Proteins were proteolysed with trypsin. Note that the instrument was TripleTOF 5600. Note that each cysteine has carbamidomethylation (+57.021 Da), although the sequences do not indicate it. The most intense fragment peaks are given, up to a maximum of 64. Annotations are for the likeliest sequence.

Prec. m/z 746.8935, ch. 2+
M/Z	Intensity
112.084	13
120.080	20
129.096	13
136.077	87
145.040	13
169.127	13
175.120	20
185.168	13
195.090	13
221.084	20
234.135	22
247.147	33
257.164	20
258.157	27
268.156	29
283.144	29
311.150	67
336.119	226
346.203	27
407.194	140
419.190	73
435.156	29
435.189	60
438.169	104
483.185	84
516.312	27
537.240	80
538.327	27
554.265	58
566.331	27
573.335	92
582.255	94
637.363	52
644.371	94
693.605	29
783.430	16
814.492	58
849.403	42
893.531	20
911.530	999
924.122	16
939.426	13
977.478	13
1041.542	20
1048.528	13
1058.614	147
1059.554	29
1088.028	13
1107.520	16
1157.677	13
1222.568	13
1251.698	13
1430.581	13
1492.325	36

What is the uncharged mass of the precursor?
Taking the proton mass 1.00728 off the m/z and then multiplying by 2 gives 1491.772 Da.

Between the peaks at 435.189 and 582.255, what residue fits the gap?
Here the gap is 147.066, a match for phenylalanine (F) with its residue mass of 147.068.

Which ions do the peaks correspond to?
m/z 120.080: immonium F
m/z 136.077: immonium Y
m/z 336.119: b(3)
m/z 346.203: y(3)
m/z 407.194: a(4)
m/z 419.190: int(GDVF)
m/z 435.189: b(4)
m/z 516.312: y(5)
m/z 573.335: y(6)
m/z 582.255: b(5)
m/z 644.371: y(7)
m/z 814.492: y(9)
m/z 849.403: b(8)
m/z 911.530: y(10)
m/z 977.478: b(10)
m/z 1058.614: y(11)
m/z 1157.677: y(12)

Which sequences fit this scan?
YGDVFPAVAGGLAQK
Conf.: 0.99

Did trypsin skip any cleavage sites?
Zero missed sites.

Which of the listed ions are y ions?
y3, y5, y6, y7, y9, y10, y11 and y12.